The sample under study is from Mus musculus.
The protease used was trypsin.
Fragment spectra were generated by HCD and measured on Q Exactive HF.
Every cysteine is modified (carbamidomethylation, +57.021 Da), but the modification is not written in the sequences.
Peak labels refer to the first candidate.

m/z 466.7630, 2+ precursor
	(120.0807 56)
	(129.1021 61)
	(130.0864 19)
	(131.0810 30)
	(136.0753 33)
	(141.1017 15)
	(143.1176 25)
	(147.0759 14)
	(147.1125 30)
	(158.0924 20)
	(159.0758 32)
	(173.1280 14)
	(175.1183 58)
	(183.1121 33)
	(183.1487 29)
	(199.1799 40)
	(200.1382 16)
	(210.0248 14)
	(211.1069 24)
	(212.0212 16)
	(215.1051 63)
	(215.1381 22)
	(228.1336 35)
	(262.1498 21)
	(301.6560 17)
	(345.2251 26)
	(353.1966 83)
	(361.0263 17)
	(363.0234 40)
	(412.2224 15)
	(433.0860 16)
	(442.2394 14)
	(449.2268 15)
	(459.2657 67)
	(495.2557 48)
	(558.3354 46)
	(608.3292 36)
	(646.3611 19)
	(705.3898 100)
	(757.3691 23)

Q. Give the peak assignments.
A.
147.11 y1 +K
495.26 y4 +SNF
608.33 y5 +I
705.39 y6 +P
353.20 y6++
228.13 b2 +IN
129.10 y1-H2O
130.09 y1-NH3
211.11 b2-NH3
200.14 a2
120.08 imm(F)

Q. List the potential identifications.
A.
#1 INPISNFK	98%

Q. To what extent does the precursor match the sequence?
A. The error is -1.4 ppm, given a calculated m/z of 466.7636.

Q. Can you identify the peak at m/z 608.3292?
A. The peak at m/z 608.3292 is y5: the last 5 residues (ISNFK), charge 1+.

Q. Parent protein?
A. Sarcalumenin (Srl, Q7TQ48), residues 406 to 413.

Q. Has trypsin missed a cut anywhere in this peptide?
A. None.